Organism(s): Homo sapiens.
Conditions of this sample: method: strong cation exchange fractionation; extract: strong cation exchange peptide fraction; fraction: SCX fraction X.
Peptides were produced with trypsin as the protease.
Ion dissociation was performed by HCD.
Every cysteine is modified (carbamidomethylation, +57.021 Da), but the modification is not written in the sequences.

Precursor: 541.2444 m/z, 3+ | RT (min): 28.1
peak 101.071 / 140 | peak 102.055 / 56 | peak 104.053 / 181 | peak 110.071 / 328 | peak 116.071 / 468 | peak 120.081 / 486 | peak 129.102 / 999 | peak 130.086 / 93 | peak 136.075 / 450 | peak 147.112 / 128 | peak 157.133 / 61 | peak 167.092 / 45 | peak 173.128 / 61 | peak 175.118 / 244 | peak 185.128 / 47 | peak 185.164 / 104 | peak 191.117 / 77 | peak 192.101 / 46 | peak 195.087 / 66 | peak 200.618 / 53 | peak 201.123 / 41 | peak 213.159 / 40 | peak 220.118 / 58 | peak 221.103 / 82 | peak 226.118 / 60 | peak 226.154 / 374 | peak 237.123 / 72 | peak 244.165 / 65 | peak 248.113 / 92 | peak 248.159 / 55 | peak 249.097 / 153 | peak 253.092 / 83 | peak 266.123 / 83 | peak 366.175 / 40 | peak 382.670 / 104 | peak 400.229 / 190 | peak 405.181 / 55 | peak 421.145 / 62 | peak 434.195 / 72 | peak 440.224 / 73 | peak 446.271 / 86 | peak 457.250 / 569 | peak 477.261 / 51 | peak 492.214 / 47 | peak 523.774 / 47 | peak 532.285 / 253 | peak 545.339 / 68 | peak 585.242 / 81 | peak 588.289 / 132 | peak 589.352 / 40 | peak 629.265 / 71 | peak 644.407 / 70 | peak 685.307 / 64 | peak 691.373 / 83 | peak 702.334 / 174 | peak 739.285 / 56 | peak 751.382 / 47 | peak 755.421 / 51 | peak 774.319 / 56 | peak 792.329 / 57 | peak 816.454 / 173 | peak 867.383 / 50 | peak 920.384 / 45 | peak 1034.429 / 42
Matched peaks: y1 175.118; y3 400.229; y3^2 200.618; y4 457.250; y5 588.289; y6 702.334; b6 629.265; b7 792.329; b8 920.384; b9 1034.429; y4-NH3 440.224; y6-NH3 685.307; b7-H2O 774.319; a2 191.117; internal AGH 266.123; imm. Q 101.071; imm. E 102.055; imm. M 104.053; imm. H 110.071; imm. F 120.081; imm. Y 136.075
Proposed peptides: {"FAGHESYQNMGPQR": "99%"}
PTMs: none | Mass error: +0.6 ppm | Intensity explained: 42% | Backbone bonds with an ion: 7 of 13 | Species: Homo sapiens | Observed mass: 1620.711 Da | Residues whose order the peaks leave open: F1-S6, P12-Q13